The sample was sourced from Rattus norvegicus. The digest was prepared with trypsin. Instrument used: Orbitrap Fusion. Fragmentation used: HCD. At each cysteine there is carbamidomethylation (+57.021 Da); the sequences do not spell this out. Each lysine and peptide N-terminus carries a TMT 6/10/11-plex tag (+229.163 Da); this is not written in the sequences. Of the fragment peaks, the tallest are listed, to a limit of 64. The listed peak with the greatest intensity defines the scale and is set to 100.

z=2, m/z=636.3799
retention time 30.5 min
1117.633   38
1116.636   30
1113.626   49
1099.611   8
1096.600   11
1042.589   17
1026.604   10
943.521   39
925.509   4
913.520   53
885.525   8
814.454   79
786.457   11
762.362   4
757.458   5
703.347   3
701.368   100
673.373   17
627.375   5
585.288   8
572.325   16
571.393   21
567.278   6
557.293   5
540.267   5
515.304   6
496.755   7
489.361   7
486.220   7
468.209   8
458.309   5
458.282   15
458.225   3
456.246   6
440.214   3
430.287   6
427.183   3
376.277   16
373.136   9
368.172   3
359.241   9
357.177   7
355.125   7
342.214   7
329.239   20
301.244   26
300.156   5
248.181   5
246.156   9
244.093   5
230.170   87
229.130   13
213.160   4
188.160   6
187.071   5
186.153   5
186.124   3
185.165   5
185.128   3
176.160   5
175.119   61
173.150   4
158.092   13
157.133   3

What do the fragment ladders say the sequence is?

Precursor record: m/z 636.3799 | charge 2+ | neutral mass 1270.745 Da.

y ladder (C-terminus first), start = water + proton (19.018):
y1 175.119: +156.101 = R
y2 246.156: +71.037 = A
y3 359.241: +113.085 = L/I
y4 458.309: +99.068 = V
y5 571.393: +113.084 = L/I
y? 757.458: +186.065 = perhaps W, or A + D, or E + G (order unknown)
y? 943.521: +186.063 = perhaps W, or A + D, or E + G (order unknown)
Interval from the last y ion to the full peptide (MH+): 328.23 = V with the terminal +229.16

The b series is read from the N-terminus and starts from a proton (1.007):
b1 329.239: +328.232 = V with the terminal +229.16
b2 458.282: +129.043 = E
b3 515.304: +57.022 = G
b4 572.325: +57.021 = G
b5 701.368: +129.043 = E
b6 814.454: +113.086 = L/I
b7 913.520: +99.066 = V
b8 1026.604: +113.084 = L/I
How far from the last b ion to MH+ minus water? 227.14 = perhaps A + R, or L/I + N, or Q + V (order unknown)

VEGGELVIAR, calculated mass 1270.745 Da, is the peptide that was matched. The steps do not tell L from I, so the letters chosen there are not shown by the ladders.

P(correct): 0.99
Fragment matches:
b5 701.368
cleaved tag 230.170
b6 814.454
y1 175.119
b7 913.520
y9 943.521
a1 301.244
y5 571.393
b1 329.239
a5 673.373
b4 572.325
b2 458.282
y2-17 229.130
y1-17 158.092
a6 786.457
b8 1026.604
y2 246.156
int EGGE 373.136
y3 359.241
a7 885.525
int GGEL 357.177
y3-17 342.214
a2 430.287
b3 515.304
y4 458.309
precursor-18(2+) 627.375
int GEL 300.156
y7 757.458
int EGG 244.093
int LV-28 185.165
int EG 187.071
y9-18 925.509
int LV 213.160
int IA-28 157.133
int IA 185.128